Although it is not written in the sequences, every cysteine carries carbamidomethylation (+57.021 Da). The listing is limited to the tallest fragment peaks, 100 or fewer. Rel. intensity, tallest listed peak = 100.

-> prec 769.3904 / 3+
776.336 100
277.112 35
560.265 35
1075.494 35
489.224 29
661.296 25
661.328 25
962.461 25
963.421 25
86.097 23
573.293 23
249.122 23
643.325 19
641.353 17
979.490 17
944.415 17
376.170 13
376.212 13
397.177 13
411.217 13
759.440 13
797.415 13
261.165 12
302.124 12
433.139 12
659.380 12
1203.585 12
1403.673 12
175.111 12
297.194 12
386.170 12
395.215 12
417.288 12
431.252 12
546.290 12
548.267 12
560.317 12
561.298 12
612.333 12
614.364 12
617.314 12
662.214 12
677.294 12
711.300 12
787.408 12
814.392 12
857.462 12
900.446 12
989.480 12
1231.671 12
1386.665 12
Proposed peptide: FEVLGIPFSLQLWDTAGQER, 90%
Chemical formula: C107H160N26O31; Precursor mass error: -10.8 ppm; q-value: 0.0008; Protein's organism: Homo sapiens
Peak identities: y6 at 661.328 | L/I immonium at 86.097 | a2 at 249.122 | y6-H2O at 643.325 | b6-H2O at 641.353 | y8-H2O at 944.415 | b6 at 659.380 | y10 at 1203.585 | y12 at 1403.673 | AGQE internal at 386.170 | b5 at 546.290 | y16-H2O++ at 900.446 | b11 at 1231.671 | y12-NH3 at 1386.665

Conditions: The sample under study is from Homo sapiens. Sample details: strain: 585A1 induced pluripotent stem cell line; material: cells. The protease here was trypsin. Spectrometer: TripleTOF 5600.